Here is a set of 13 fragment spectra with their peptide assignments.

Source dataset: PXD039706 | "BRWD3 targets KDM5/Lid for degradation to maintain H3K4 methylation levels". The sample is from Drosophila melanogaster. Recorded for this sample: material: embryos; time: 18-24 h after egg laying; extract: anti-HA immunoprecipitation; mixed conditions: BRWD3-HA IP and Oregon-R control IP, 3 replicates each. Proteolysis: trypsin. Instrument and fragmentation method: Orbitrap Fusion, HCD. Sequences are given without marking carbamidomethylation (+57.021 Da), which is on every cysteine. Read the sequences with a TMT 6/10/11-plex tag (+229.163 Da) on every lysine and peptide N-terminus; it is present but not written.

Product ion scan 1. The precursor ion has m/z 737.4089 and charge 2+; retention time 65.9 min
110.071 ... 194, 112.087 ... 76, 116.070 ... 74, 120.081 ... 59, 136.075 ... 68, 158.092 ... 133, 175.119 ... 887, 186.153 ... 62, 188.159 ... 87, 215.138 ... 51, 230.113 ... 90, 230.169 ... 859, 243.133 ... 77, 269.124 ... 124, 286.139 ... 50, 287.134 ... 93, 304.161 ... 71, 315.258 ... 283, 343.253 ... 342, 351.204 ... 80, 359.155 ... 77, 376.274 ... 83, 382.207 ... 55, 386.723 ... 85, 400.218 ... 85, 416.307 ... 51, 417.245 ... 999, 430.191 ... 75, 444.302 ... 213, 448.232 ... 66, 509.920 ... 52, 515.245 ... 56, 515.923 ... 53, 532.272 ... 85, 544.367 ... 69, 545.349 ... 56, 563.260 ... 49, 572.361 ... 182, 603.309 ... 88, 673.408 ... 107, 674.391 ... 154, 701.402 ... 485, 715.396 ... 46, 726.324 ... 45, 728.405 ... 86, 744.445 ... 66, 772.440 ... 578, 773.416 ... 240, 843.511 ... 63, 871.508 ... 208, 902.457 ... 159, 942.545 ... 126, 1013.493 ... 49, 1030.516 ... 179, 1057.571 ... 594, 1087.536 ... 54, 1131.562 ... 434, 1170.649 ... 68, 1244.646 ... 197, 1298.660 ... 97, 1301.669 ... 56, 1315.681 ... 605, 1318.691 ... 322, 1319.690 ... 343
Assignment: LTQEAVADLER
How sure: very high, 99%
Share of listed intensity explained: 73% | Backbone bonds with an ion: 10 of 10
Peak labels: 112.087 is immonium R-NH3; 158.092 is y1-NH3; 175.119 is y1; 215.138 is internal LE-CO; 230.113 is internal TQ; 230.169 is tag ion; 243.133 is internal LE; 286.139 is internal VAD; 287.134 is y2-NH3; 304.161 is y2; 315.258 is a1; 343.253 is b1; 359.155 is internal TQE; 400.218 is y3-NH3; 416.307 is a2; 417.245 is y3; 430.191 is internal TQEA; 444.302 is b2; 515.245 is y4-NH3; 532.272 is y4; 544.367 is a3; 572.361 is b3; 603.309 is y5; 673.408 is a4; 701.402 is b4; 728.405 is p-H2O++; 744.445 is a5; 772.440 is b5; 773.416 is y7; 843.511 is a6; 871.508 is b6; 902.457 is y8; 942.545 is b7; 1013.493 is y9-NH3; 1030.516 is y9; 1057.571 is b8; 1131.562 is y10; 1170.649 is b9

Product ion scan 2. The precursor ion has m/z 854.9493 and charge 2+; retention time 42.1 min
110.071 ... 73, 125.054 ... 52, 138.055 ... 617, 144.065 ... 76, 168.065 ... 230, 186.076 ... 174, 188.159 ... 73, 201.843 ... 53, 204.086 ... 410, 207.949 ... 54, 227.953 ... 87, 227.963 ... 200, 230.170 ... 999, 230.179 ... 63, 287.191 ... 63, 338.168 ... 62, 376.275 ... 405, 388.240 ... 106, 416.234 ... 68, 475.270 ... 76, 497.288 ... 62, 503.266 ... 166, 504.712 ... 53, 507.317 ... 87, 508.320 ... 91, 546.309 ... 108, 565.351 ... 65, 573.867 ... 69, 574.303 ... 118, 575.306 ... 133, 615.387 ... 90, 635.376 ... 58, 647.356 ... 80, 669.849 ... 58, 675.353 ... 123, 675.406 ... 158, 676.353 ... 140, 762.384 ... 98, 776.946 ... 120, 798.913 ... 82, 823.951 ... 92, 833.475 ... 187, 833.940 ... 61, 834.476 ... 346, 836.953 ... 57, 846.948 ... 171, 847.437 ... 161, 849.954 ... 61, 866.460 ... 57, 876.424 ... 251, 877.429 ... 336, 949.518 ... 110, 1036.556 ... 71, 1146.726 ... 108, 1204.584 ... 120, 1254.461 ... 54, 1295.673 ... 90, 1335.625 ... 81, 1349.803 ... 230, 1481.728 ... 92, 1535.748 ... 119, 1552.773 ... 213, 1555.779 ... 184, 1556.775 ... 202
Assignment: GESATSNPTQMK
How sure: very high, 99%
Share of listed intensity explained: 32% | Backbone bonds with an ion: 10 of 11
Peak labels: 230.170 is tag ion; 287.191 is b1; 376.275 is y1; 388.240 is a2; 416.234 is b2; 475.270 is a3; 503.266 is b3; 507.317 is y2; 546.309 is a4; 574.303 is b4; 635.376 is y3; 647.356 is a5; 675.353 is b5; 762.384 is b6; 833.475 is y5; 876.424 is b7

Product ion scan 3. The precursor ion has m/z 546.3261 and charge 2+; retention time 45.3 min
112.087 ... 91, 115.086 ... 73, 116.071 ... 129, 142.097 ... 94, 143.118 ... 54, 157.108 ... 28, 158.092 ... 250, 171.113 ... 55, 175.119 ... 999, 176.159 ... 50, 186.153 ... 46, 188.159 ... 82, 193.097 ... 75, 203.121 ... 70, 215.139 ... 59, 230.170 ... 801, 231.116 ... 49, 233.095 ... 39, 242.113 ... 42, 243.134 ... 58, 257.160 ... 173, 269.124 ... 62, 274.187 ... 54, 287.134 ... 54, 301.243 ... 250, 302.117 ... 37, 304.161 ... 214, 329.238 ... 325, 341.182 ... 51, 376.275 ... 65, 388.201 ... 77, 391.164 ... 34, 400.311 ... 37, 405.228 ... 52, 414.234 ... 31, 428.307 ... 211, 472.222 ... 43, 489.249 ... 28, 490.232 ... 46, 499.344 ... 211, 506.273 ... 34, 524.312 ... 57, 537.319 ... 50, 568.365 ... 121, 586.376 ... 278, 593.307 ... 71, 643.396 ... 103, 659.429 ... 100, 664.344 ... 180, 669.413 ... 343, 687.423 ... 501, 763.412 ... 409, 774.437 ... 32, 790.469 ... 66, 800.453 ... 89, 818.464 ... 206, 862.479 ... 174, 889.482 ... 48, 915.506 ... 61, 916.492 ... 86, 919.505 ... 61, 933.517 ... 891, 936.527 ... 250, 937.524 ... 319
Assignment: VVASTMVR
How sure: very high, 99%
Share of listed intensity explained: 65% | Backbone bonds with an ion: 7 of 7 | Protein's organism: Drosophila melanogaster
Peak labels: 112.087 is immonium R-NH3; 143.118 is internal VA-CO; 157.108 is y1-H2O; 158.092 is y1-NH3; 171.113 is internal VA; 175.119 is y1; 203.121 is internal MV-CO; 230.170 is tag ion; 231.116 is internal MV; 233.095 is internal TM; 257.160 is y2-NH3; 274.187 is y2; 301.243 is a1; 329.238 is b1; 388.201 is y3-NH3; 391.164 is internal ASTM; 400.311 is a2; 405.228 is y3; 428.307 is b2; 489.249 is y4-NH3; 499.344 is b3; 506.273 is y4; 537.319 is p-H2O++; 568.365 is b4-H2O; 586.376 is b4; 593.307 is y5; 659.429 is a5; 664.344 is y6; 669.413 is b5-H2O; 687.423 is b5; 763.412 is y7; 790.469 is a6; 800.453 is b6-H2O; 818.464 is b6

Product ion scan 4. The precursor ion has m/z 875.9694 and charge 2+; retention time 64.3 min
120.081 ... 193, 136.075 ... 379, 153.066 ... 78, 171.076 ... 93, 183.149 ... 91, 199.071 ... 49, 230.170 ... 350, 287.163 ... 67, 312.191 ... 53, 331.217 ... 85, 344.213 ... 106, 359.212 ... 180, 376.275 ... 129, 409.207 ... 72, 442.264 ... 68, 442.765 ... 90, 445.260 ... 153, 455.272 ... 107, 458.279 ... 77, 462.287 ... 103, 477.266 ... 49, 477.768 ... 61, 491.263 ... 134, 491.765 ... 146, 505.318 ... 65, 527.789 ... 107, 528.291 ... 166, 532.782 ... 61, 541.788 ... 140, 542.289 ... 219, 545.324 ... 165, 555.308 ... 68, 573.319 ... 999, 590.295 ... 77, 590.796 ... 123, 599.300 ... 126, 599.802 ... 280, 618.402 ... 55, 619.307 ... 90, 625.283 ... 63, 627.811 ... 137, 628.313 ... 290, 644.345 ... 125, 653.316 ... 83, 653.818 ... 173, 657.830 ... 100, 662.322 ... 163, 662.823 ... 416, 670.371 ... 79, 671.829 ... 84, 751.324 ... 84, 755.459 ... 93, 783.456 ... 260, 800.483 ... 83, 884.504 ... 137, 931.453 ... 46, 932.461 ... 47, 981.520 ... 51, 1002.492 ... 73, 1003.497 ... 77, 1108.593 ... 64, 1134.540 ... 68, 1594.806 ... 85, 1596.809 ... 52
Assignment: EVADASEAMLEK
How sure: high, 90%
Share of listed intensity explained: 15% | Backbone bonds with an ion: 8 of 11 | Protein's organism: Drosophila melanogaster
Peak labels: 230.170 is tag ion; 331.217 is a1; 359.212 is b1; 376.275 is y1; 458.279 is b2; 505.318 is y2; 618.402 is y3; 644.345 is b4; 931.453 is b7; 932.461 is b7 isotope; 1002.492 is b8; 1003.497 is b8 isotope

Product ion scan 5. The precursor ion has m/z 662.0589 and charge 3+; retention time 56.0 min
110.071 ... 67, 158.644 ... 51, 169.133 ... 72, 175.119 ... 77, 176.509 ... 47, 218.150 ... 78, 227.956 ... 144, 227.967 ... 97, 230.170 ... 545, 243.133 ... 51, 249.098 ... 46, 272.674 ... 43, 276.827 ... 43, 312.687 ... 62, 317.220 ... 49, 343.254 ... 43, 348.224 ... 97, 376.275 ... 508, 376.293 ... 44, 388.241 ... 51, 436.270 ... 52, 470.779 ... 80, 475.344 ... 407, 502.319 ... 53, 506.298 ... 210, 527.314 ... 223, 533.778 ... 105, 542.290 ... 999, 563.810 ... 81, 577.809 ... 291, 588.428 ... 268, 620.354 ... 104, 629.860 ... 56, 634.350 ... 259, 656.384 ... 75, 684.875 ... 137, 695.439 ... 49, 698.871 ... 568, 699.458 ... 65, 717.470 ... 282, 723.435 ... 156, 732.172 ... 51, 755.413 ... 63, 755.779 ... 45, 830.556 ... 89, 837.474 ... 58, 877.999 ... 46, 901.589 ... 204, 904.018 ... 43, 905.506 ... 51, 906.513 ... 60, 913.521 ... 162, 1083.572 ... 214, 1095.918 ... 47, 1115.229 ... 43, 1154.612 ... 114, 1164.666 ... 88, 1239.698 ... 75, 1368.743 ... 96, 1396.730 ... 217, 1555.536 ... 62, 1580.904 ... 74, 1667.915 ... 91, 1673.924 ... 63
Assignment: GTRPVNNDALEIVK
How sure: very high, 99%
Share of listed intensity explained: 68% | Backbone bonds with an ion: 8 of 13 | Protein's organism: Drosophila melanogaster
Peak labels: 230.170 is tag ion; 243.133 is internal LE; 272.674 is b3++; 312.687 is b4-NH3++; 376.275 is y1; 388.241 is b2; 475.344 is y2; 527.314 is b3-NH3; 533.778 is b8-NH3++; 542.290 is b8++; 577.809 is b9++; 588.428 is y3; 634.350 is b10++; 656.384 is p-NH3+++; 698.871 is b11++; 699.458 is y4-H2O; 717.470 is y4; 723.435 is b5-NH3; 755.413 is b12++; 830.556 is y5; 837.474 is b6-NH3; 901.589 is y6; 1083.572 is b8; 1154.612 is b9; 1368.743 is a11; 1396.730 is b11

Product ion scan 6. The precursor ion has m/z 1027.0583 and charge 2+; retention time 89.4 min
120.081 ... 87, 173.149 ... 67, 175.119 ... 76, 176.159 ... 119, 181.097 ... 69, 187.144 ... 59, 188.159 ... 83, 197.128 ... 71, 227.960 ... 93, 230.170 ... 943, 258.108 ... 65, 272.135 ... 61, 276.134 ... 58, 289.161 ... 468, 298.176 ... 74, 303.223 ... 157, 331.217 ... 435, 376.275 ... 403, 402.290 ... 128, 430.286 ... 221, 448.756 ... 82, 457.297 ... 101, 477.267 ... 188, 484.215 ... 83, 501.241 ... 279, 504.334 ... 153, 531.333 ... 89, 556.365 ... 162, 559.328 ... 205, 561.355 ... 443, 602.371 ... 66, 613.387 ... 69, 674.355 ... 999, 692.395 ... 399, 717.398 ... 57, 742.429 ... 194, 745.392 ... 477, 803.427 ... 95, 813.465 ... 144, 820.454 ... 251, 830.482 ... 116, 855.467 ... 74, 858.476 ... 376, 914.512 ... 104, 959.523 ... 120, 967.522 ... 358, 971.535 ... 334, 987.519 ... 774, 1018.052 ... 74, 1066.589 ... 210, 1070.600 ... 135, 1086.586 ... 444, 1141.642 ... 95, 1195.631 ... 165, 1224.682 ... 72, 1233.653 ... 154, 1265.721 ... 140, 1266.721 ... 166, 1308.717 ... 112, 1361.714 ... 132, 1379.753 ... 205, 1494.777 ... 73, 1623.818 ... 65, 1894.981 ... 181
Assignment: TVEDALEVFQMGQK
How sure: very high, 99%
Share of listed intensity explained: 69% | Backbone bonds with an ion: 13 of 13 | Protein's organism: Drosophila melanogaster
Peak labels: 120.081 is immonium F; 230.170 is tag ion; 276.134 is internal FQ; 303.223 is a1; 331.217 is b1; 376.275 is y1; 402.290 is a2; 430.286 is b2; 504.334 is y2; 531.333 is a3; 559.328 is b3; 561.355 is y3; 674.355 is b4; 692.395 is y4; 717.398 is a5; 745.392 is b5; 803.427 is y5-NH3; 820.454 is y5; 830.482 is a6; 858.476 is b6; 959.523 is a7; 967.522 is y6; 987.519 is b7; 1018.052 is p-H2O++; 1066.589 is y7; 1086.586 is b8; 1195.631 is y8; 1233.653 is b9; 1308.717 is y9; 1361.714 is b10; 1379.753 is y10; 1494.777 is y11; 1623.818 is y12

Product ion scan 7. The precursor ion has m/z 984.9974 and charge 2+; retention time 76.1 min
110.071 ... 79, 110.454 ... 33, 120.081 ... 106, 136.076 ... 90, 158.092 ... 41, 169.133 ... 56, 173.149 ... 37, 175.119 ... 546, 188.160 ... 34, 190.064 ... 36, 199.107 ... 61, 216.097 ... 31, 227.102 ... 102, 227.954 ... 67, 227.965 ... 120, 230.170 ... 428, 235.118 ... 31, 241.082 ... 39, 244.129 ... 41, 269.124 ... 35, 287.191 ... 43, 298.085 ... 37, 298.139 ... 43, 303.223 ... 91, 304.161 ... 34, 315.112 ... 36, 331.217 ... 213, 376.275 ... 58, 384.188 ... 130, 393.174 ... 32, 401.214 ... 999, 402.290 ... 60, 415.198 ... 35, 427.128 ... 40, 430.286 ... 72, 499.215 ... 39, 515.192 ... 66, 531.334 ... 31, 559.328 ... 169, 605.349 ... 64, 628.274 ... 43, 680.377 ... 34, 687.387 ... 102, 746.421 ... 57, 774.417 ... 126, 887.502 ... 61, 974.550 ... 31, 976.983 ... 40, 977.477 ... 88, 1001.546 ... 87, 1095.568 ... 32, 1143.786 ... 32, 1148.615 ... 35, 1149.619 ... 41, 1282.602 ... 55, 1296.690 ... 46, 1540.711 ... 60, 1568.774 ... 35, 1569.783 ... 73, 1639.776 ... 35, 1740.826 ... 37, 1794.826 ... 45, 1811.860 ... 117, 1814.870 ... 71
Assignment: TVEQSLNFFGTDPER
How sure: very high, 99%
Share of listed intensity explained: 66% | Backbone bonds with an ion: 11 of 14 | Protein's organism: Drosophila melanogaster
Peak labels: 120.081 is immonium F; 158.092 is y1-NH3; 175.119 is y1; 199.107 is internal PE-CO; 216.097 is internal QS; 227.102 is internal PE; 230.170 is tag ion; 303.223 is a1; 304.161 is y2; 331.217 is b1; 384.188 is y3-NH3; 401.214 is y3; 402.290 is a2; 430.286 is b2; 499.215 is y4-NH3; 531.334 is a3; 559.328 is b3; 687.387 is b4; 746.421 is a5; 774.417 is b5; 887.502 is b6; 1001.546 is b7; 1148.615 is b8; 1149.619 is b8 isotope; 1282.602 is y11; 1568.774 is b12

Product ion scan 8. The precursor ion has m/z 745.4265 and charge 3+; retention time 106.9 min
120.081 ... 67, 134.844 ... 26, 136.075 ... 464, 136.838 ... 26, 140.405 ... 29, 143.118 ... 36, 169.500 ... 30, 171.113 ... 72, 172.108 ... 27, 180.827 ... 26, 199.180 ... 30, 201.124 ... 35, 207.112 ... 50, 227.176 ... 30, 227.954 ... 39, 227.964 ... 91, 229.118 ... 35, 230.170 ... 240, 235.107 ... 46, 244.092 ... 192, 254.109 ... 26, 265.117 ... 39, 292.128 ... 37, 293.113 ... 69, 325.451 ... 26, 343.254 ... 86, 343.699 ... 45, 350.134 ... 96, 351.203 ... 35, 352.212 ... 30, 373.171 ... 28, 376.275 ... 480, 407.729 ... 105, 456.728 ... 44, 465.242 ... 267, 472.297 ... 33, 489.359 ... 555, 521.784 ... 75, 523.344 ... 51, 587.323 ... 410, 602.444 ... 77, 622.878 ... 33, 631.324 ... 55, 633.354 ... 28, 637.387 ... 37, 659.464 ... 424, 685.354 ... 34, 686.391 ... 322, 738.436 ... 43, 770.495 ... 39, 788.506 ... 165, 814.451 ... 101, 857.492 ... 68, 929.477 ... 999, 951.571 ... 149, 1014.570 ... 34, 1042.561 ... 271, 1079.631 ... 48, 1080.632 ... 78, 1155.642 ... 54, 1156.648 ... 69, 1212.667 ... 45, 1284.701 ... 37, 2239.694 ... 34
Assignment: IEDVQDLLGAYEGILK
How sure: very high, 99%
Share of listed intensity explained: 79% | Backbone bonds with an ion: 15 of 15 | Protein's organism: Drosophila melanogaster
Peak labels: 136.075 is immonium Y; 143.118 is internal LG-CO; 171.113 is internal LG; 199.180 is internal LL-CO; 201.124 is internal DL-CO; 207.112 is internal AY-CO; 227.176 is internal LL; 229.118 is internal DL; 230.170 is tag ion; 235.107 is internal AY; 244.092 is internal QD; 265.117 is internal YE-CO; 292.128 is internal GAY; 293.113 is internal YE; 343.254 is b1; 350.134 is internal YEG; 376.275 is y1; 472.297 is b2; 489.359 is y2; 587.323 is b3; 602.444 is y3; 659.464 is y4; 686.391 is b4; 770.495 is y5-H2O; 788.506 is y5; 814.451 is b5; 929.477 is b6; 951.571 is y6; 1014.570 is a7; 1042.561 is b7; 1079.631 is y8; 1155.642 is b8; 1156.648 is b8 isotope; 1212.667 is b9

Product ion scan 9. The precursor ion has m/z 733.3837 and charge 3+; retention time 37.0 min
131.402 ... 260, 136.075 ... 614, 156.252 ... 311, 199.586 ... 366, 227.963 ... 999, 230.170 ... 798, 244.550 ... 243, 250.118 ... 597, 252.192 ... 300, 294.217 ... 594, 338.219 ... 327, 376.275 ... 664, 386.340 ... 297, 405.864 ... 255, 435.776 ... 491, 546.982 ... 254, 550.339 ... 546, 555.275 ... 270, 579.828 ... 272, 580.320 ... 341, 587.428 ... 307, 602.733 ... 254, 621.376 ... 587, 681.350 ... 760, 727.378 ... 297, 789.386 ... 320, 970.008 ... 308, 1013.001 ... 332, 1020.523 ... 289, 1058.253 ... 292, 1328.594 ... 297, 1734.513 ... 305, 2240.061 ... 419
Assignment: KPADSSDSDSEASSK
How sure: very high, 99%
Share of listed intensity explained: 44% | Backbone bonds with an ion: 7 of 14 | Protein's organism: Drosophila melanogaster
Peak labels: 230.170 is tag ion; 294.217 is b1++; 376.275 is y1; 435.776 is b4++; 550.339 is y3; 580.320 is b7++; 587.428 is b1; 621.376 is y4; 681.350 is b9++; 727.378 is p-H2O+++; 789.386 is b11++; 1328.594 is y11

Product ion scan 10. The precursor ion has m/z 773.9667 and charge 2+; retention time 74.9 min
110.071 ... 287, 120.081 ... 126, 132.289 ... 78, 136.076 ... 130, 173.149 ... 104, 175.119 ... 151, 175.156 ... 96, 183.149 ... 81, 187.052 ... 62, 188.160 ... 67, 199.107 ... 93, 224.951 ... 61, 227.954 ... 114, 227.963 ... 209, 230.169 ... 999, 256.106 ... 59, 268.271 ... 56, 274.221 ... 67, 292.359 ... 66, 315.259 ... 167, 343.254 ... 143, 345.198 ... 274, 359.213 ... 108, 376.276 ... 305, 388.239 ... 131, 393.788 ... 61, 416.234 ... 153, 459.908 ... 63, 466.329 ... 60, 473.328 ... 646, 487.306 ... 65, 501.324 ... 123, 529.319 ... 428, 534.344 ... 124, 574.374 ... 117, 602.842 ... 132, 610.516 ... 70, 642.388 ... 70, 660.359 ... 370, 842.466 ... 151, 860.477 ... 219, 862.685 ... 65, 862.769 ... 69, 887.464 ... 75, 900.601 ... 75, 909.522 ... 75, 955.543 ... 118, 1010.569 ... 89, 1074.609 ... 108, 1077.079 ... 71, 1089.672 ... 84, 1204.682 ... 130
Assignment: DALMISLTPK
How sure: very high, 99%
Share of listed intensity explained: 54% | Backbone bonds with an ion: 8 of 9
Peak labels: 199.107 is internal TP; 230.169 is tag ion; 345.198 is b1; 376.276 is y1; 388.239 is a2; 416.234 is b2; 473.328 is y2; 501.324 is a3; 529.319 is b3; 574.374 is y3; 660.359 is b4; 842.466 is b6-H2O; 860.477 is b6; 955.543 is b7-H2O; 1074.609 is b8

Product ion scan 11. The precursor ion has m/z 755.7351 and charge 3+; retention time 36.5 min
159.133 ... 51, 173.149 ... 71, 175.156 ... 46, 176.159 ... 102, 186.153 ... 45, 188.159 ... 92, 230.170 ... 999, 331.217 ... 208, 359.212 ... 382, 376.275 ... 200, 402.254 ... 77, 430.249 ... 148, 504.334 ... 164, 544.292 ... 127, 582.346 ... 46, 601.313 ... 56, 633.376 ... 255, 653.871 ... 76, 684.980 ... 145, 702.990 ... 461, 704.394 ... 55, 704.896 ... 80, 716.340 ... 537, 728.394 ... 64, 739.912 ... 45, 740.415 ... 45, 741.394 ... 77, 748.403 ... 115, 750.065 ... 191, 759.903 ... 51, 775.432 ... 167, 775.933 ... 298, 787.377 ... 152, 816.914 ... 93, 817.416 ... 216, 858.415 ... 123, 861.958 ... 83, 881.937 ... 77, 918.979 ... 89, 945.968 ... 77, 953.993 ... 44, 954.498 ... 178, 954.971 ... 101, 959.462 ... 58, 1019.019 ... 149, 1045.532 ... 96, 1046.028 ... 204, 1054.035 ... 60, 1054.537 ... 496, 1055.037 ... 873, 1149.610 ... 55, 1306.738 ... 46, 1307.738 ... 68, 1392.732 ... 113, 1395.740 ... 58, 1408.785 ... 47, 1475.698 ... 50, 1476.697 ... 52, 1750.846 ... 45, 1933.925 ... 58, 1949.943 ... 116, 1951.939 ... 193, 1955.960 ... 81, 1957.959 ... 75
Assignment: EANGDAATGSGKDEQK
How sure: very high, 99%
Share of listed intensity explained: 50% | Backbone bonds with an ion: 12 of 15 | Protein's organism: Drosophila melanogaster
Peak labels: 230.170 is tag ion; 331.217 is a1; 359.212 is b1; 376.275 is y1; 402.254 is a2; 430.249 is b2; 504.334 is y2; 544.292 is b3; 601.313 is b4; 633.376 is y3; 653.871 is y8++; 704.394 is y9++; 704.896 is y9++ isotope; 716.340 is b5; 739.912 is y10++; 740.415 is y10++ isotope; 748.403 is y4; 750.065 is p-NH3+++; 775.432 is y11++; 775.933 is y11++ isotope; 787.377 is b6; 816.914 is b13++; 858.415 is b7; 953.993 is y15++; 959.462 is b8; 1306.738 is y8; 1307.738 is y8 isotope

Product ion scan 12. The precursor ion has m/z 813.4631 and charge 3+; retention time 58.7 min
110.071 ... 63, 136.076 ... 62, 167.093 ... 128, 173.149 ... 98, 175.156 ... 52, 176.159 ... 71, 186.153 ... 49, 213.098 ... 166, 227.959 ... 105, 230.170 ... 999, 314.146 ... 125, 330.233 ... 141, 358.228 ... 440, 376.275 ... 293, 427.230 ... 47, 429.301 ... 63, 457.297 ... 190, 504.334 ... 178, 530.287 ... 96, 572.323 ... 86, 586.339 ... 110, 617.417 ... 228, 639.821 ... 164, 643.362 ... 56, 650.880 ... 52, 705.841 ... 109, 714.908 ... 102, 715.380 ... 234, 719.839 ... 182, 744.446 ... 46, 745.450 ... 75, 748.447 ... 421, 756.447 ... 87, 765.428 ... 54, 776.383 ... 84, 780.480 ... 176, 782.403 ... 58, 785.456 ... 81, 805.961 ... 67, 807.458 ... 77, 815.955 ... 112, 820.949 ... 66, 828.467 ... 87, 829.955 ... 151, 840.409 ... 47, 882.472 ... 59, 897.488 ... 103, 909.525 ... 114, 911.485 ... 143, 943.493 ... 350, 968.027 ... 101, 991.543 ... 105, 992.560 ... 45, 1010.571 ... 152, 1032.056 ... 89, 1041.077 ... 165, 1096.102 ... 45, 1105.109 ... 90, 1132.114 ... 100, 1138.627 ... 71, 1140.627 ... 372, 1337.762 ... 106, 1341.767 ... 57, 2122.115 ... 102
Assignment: QVEEIDKQTEYLQK
How sure: very high, 99%
Share of listed intensity explained: 63% | Backbone bonds with an ion: 13 of 13
Peak labels: 136.076 is immonium Y; 230.170 is tag ion; 330.233 is a1; 358.228 is b1; 376.275 is y1; 429.301 is a2; 457.297 is b2; 504.334 is y2; 586.339 is b3; 617.417 is y3; 650.880 is b7++; 714.908 is b8++; 715.380 is b4; 748.447 is y8++; 765.428 is b9++; 780.480 is y4; 805.961 is y9++; 807.458 is p-H2O+++; 820.949 is b10-H2O++; 828.467 is b5; 829.955 is b10++; 909.525 is y5; 911.485 is b11++; 943.493 is b6; 968.027 is b12++; 991.543 is y12++; 992.560 is y6-H2O; 1010.571 is y6; 1032.056 is b13++; 1041.077 is y13++; 1138.627 is y7

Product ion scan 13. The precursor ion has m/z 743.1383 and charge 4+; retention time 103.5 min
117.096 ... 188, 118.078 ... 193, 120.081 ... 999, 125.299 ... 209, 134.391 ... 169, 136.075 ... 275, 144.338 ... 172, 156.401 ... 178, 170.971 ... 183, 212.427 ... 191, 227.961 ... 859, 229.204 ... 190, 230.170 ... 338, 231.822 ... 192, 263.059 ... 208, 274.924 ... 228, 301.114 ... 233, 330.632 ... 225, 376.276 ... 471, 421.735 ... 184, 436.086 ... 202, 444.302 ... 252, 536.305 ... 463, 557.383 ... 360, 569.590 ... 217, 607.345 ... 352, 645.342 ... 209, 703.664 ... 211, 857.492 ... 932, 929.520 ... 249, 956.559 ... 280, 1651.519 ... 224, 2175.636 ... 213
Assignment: TLLGQDVIFLSDCVGSEVEAACK
How sure: high, 90%
Share of listed intensity explained: 47% | Backbone bonds with an ion: 7 of 22 | Protein's organism: Drosophila melanogaster
Peak labels: 120.081 is immonium F; 230.170 is tag ion; 301.114 is internal GQD; 376.276 is y1; 444.302 is b2; 536.305 is y2; 557.383 is b3; 607.345 is y3; 857.492 is b6; 956.559 is b7